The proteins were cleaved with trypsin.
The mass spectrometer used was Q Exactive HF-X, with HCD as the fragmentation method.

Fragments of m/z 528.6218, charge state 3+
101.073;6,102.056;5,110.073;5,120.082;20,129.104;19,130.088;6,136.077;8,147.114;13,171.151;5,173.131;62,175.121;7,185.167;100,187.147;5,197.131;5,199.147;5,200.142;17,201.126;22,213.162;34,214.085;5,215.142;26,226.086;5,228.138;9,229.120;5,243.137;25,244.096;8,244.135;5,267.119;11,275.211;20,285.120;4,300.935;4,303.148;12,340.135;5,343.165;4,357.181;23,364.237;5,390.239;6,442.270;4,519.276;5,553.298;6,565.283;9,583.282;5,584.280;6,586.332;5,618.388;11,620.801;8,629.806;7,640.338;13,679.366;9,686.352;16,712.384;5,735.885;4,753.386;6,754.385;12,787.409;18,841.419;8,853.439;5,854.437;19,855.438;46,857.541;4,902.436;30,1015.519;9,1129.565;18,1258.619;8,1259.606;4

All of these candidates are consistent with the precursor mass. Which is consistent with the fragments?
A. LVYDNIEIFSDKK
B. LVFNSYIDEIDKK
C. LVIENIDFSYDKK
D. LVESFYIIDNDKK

Choice C (LVIENIDFSYDKK). Matched ions (b and y): 6 for A, 6 for B, 14 for C and 6 for D.

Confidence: confident, 99%
Peak assignments: y1 (147.114), y2 (275.211), y3 (390.239), y5 (640.338), y6 (787.409), y7 (902.436), y8 (1015.519), y9 (1129.565), y9²⁺ (565.283), y10 (1258.619), y10²⁺ (629.806), y11²⁺ (686.352), y12²⁺ (735.885), b2 (213.162), y1-H2O (129.104), y1-NH3 (130.088), y10-H2O²⁺ (620.801), a2 (185.167), internal NI-CO (200.142), internal ID-CO (201.126), internal IE-CO (215.142), internal EN-H2O (226.086), internal NI (228.138), internal ID (229.120), internal IE (243.137), internal EN (244.096), internal NID (343.165), internal IEN (357.181), imm(E) (102.056), imm(F) (120.082), imm(Y) (136.077)